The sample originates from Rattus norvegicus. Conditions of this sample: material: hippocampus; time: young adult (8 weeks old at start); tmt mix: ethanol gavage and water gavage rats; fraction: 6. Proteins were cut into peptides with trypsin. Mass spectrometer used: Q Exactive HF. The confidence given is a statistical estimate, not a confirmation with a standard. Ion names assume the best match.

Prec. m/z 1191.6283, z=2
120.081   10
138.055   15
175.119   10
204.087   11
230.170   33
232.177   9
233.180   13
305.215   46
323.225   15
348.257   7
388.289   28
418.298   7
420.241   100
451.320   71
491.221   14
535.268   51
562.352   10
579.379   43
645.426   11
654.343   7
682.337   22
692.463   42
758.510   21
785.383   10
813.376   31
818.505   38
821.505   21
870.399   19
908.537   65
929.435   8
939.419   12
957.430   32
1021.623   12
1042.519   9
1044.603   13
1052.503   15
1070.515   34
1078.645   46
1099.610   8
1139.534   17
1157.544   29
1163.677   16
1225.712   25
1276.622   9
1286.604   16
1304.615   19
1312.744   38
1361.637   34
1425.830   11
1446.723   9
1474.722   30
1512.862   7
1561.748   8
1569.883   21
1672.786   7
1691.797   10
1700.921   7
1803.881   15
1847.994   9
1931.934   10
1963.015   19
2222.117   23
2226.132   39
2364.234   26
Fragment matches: 451.320 y1 +K(+304.21); 579.379 y2 +Q; 692.463 y3 +L; 821.505 y4 +E; 908.537 y5 +S; 1021.623 y6 +I; 1078.645 y7 +G; 1225.712 y8 +F; 1312.744 y9 +S; 1425.830 y10 +L; 1512.862 y11 +S; 1569.883 y12 +G; 1700.921 y13 +M; 1847.994 y14 +F; 1963.015 y15 +D; 420.241 b1 +(+304.21)-N(+0.98); 535.268 b2 +D; 682.337 b3 +F; 813.376 b4 +M; 870.399 b5 +G; 957.430 b6 +S; 1070.515 b7 +L; 1157.544 b8 +S; 1304.615 b9 +F; 1361.637 b10 +G; 1474.722 b11 +I; 1561.748 b12 +S; 1803.881 b14 +EL; 1931.934 b15 +Q; 562.352 y2-NH3; 939.419 b6-H2O; 1052.503 b7-H2O; 1139.534 b8-H2O; 1286.604 b9-H2O; 1672.786 b13-H2O; 654.343 a3; 785.383 a4; 929.435 a6; 1042.519 a7; 1276.622 a9; 1446.723 a11; 120.081 F immonium; 305.215 cleaved tag
Best candidate: (+304.21)-N(+0.98)DFMGSLSFGISELQK(+304.21)
Confidence in the match: secure
PTMs: a TMTpro tag on the N-terminus, deamidation on N1 and a TMTpro tag on K16; Calculated monoisotopic mass: 2381.2434 Da; Error: -0.6 ppm; Intensity explained: 74%; Cleavages seen: 15 of 15; Residues the ladder does not order: none